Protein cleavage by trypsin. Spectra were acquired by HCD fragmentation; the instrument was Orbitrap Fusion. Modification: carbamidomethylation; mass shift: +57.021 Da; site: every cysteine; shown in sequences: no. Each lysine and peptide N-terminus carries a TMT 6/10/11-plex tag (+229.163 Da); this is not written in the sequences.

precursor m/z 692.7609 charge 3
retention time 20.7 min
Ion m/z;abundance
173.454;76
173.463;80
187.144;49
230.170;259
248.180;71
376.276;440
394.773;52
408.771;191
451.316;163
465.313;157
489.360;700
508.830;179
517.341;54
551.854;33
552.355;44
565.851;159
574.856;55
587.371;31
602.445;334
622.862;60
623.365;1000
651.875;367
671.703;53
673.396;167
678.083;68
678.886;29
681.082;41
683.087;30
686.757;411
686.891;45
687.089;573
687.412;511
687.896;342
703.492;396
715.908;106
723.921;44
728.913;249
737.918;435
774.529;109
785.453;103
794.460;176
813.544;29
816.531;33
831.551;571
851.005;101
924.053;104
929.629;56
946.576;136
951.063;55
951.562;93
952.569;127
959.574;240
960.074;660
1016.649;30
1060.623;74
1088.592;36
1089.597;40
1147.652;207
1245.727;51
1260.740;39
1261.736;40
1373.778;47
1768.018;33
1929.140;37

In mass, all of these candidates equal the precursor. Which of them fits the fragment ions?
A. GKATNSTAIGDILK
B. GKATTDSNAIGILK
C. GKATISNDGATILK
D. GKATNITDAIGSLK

C = GKATISNDGATILK.

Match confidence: 99%
Fragment assignments:
m/z 376.276: y1 +K
m/z 489.360: y2 +L
m/z 602.445: y3 +I
m/z 703.492: y4 +T
m/z 774.529: y5 +A
m/z 831.551: y6 +G
m/z 946.576: y7 +D
m/z 1060.623: y8 +N
m/z 1147.652: y9 +S
m/z 1260.740: y10 +I
m/z 816.531: b4
m/z 408.771: b4++
m/z 465.313: b5++ +I
m/z 1016.649: b6 +S
m/z 508.830: b6++
m/z 565.851: b7++ +N
m/z 1245.727: b8 +D
m/z 623.365: b8++
m/z 651.875: b9++ +G
m/z 1373.778: b10 +A
m/z 737.918: b11++ +T
m/z 794.460: b12++ +I
m/z 851.005: b13++ +L
m/z 813.544: y6-H2O
m/z 678.886: b10-NH3++
m/z 728.913: b11-H2O++
m/z 785.453: b12-H2O++
m/z 686.757: precursor-H2O+++
m/z 687.089: precursor-NH3+++
m/z 230.170: whole tag
m/z 1261.736: y10 iso1